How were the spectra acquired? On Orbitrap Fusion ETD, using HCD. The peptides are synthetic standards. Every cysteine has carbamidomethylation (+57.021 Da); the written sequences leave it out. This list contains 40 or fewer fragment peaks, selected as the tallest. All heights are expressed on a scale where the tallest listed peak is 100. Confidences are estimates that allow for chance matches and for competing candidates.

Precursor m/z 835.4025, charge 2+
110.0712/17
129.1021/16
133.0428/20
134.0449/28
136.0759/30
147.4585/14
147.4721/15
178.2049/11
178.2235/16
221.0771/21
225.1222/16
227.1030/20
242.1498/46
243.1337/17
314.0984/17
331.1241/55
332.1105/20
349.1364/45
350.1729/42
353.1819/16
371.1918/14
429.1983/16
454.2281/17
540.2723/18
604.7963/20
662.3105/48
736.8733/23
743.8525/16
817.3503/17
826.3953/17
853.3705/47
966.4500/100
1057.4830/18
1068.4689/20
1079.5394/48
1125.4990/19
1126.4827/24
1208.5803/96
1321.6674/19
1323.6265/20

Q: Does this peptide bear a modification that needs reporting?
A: Nope.

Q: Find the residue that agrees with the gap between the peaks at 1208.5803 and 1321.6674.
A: The match is leucine or isoleucine (L/I): gap 113.0871, residue mass 113.0841.

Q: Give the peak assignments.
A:
- 110.0712: imm(H)
- 134.0449: y1
- 221.0771: y2
- 225.1222: int. EL-H2O
- 242.1498: int. IQ
- 243.1337: int. EL
- 331.1241: y3-H2O
- 332.1105: y3-NH3
- 349.1364: y3
- 353.1819: int. EIQ-H2O
- 371.1918: int. EIQ
- 540.2723: b9 2+
- 604.7963: b10 2+
- 826.3953: precursor-H2O 2+
- 853.3705: b7
- 966.4500: b8
- 1079.5394: b9
- 1208.5803: b10
- 1321.6674: b11

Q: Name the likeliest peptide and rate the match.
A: {"TIHQEDELIEIQSD": "99%"}

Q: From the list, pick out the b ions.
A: b7, b8, b9, b10 and b11.

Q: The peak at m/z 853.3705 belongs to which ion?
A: Ion b7 is the peak at m/z 853.3705: the first 7 residues (TIHQEDE), charge 1+.